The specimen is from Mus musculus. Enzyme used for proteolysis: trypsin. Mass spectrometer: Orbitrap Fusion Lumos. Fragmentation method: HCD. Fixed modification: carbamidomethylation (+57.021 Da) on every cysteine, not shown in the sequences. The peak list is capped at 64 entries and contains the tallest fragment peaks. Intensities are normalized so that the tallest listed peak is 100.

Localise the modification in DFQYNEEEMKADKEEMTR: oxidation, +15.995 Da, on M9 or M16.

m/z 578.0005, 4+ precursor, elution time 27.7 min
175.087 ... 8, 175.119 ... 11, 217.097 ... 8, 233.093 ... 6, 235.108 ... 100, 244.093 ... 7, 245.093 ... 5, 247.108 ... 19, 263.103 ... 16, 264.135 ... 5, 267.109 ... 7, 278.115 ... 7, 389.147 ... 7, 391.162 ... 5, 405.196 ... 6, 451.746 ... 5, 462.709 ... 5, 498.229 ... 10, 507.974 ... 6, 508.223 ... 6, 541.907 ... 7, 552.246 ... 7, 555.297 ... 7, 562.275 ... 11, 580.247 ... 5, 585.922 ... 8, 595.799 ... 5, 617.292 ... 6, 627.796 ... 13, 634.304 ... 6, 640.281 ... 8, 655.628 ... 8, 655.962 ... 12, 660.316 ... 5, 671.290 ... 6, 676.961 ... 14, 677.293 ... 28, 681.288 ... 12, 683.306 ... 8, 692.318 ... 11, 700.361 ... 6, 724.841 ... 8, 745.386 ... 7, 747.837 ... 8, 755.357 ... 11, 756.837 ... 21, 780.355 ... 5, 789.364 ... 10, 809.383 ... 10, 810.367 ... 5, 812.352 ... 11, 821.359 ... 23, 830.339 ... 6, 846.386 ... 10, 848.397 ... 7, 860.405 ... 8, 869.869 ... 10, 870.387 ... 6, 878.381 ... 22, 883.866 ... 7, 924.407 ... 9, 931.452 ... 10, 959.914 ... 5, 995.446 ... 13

The site is M16: DFQYNEEEMKADKEEM[+15.9949]TR. Ion(s) y9++ at 562.275, y5 at 681.288 and y8 at 995.446: match for M16, no match for M9.

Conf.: 99%
Assigned peaks:
- a2, 235.108
- y13++, 821.359
- y14++, 878.381
- y12++, 756.837
- b2, 263.103
- y8, 995.446
- y10++, 627.796
- y5, 681.288
- y9++, 562.275
- y1, 175.119
- y11++, 692.318
- y13-H2O++, 812.352
- y8++, 498.229
- y6, 809.383
- y14-CH4SO++, 846.386
- y13-CH4SO++, 789.364
- y8-CH4SO, 931.452
- y14-NH3++, 869.869
- y7, 924.407
- y11-H2O++, 683.306
- y15+++, 640.281
- y14+++, 585.922
- y12-CH4SO++, 724.841
- y12-H2O++, 747.837
- internal-YN, 278.115
- y4, 552.246
- y6-CH4SO, 745.386
- internal-NE, 244.093
- y5-CH4SO, 617.292
- y6++, 405.196
- y15++, 959.914
- y10-CH4SO++, 595.799
- b3, 391.162
- y11-CH4SO++, 660.316
- b2-H2O, 245.093
- y7++, 462.709